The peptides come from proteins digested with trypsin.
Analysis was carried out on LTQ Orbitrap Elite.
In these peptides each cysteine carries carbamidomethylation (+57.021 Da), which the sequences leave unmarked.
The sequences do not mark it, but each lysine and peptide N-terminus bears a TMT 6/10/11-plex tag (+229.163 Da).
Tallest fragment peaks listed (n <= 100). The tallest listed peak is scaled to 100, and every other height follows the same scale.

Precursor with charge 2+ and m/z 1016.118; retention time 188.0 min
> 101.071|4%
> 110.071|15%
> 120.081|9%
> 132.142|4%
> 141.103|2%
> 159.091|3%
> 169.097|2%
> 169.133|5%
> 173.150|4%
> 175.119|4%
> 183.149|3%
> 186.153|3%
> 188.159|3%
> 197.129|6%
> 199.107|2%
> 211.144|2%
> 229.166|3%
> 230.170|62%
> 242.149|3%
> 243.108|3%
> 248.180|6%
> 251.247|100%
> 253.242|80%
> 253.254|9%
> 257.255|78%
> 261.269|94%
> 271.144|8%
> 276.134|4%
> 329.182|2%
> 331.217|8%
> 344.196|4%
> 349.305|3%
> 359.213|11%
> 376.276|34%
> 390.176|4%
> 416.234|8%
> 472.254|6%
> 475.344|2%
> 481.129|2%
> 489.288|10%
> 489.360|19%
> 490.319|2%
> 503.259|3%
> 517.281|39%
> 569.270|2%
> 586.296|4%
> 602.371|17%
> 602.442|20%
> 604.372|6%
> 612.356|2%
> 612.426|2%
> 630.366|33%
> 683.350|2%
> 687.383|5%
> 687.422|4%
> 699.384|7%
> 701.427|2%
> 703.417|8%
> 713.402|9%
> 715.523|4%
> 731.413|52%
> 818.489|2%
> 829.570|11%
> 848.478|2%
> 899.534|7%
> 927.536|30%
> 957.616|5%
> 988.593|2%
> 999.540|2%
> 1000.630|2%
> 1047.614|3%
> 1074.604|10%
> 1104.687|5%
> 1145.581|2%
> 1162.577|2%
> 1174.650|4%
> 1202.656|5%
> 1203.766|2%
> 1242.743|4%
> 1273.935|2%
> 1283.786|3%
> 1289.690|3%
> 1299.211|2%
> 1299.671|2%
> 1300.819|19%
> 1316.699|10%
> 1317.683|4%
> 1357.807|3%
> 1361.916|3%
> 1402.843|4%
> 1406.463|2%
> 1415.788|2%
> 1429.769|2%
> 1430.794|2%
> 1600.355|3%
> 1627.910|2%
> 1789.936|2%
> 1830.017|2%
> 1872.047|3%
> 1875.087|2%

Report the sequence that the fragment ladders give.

Precursor record: m/z 1016.118 | charge 2+ | neutral mass 2030.221 Da.

y series, read from the C-terminus, beginning at water plus a proton (19.018):
y1 376.276: +357.258 = K(+229.16)
y2 489.360: +113.084 = L/I
y3 602.442: +113.082 = L/I
y4 715.523: +113.081 = L/I
y5 829.570: +114.047 = N
y7 1104.687: +275.117 = a gap (could be F + Q, in either order)
y8 1203.766: +99.079 = V
y9 1300.819: +97.053 = P
Last y ion to whole peptide (MH+): 730.41 = a gap, not read here

b ladder (N-terminus first), start = proton (1.007):
b1 359.213: +358.206 = E with the terminal +229.16
b2 416.234: +57.021 = G
b3 517.281: +101.047 = T
b4 630.366: +113.085 = L/I
b5 731.413: +101.047 = T
b7 927.536: +196.123 = a gap (could be P + V, in either order)
b8 1074.604: +147.068 = F
b9 1202.656: +128.052 = Q
b10 1316.699: +114.043 = N

Matched peptide: EGTITPVFQNILLK. Calculated mass: 2030.218 Da. The mass differences alone cannot distinguish L from I.

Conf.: 0.99
Assignments: {"y1": 376.28, "y2": 489.36, "y3": 602.44, "y4": 715.52, "y5": 829.57, "y7": 1104.69, "y8": 1203.77, "y9": 1300.82, "b1": 359.21, "b2": 416.23, "b3": 517.28, "b4": 630.37, "b5": 731.41, "b7": 927.54, "b8": 1074.60, "b9": 1202.66, "b10": 1316.70, "y9-NH3": 1283.79, "b4-H2O": 612.36, "b5-H2O": 713.40, "b10-NH3": 1299.67, "a1": 331.22, "a3": 489.29, "a4": 602.37, "a5": 703.42, "a7": 899.53, "internal PVF": 344.20, "internal FQN": 390.18, "internal PVFQ": 472.25, "internal FQNI": 503.26, "internal PVFQN": 586.30, "internal PVFQNI": 699.38, "Imm-Q": 101.07, "Imm-F": 120.08, "intact tag": 230.17}